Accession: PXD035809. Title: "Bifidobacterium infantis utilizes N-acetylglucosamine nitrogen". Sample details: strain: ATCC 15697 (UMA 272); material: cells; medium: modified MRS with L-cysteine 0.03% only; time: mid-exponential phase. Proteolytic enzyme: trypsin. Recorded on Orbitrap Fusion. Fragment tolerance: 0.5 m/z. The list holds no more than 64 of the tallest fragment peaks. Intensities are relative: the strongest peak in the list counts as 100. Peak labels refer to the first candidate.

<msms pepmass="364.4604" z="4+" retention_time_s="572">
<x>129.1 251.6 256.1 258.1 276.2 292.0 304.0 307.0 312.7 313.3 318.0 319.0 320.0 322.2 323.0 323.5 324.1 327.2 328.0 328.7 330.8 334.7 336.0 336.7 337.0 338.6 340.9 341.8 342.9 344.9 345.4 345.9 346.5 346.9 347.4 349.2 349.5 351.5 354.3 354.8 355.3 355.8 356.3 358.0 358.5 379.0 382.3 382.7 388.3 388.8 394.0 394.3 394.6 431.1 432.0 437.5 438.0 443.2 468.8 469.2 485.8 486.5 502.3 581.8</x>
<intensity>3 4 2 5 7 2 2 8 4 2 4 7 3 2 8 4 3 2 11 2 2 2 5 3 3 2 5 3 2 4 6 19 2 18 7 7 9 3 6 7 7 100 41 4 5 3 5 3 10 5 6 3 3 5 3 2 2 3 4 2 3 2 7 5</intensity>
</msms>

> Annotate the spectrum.
  276.2 y2 +EK
  502.3 y4 +PE
  356.3 b3 +KKV
  388.3 y3-NH3 or b11-H2O+++

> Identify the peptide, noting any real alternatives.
{"KKVEAAKPTPEEK": "85%"}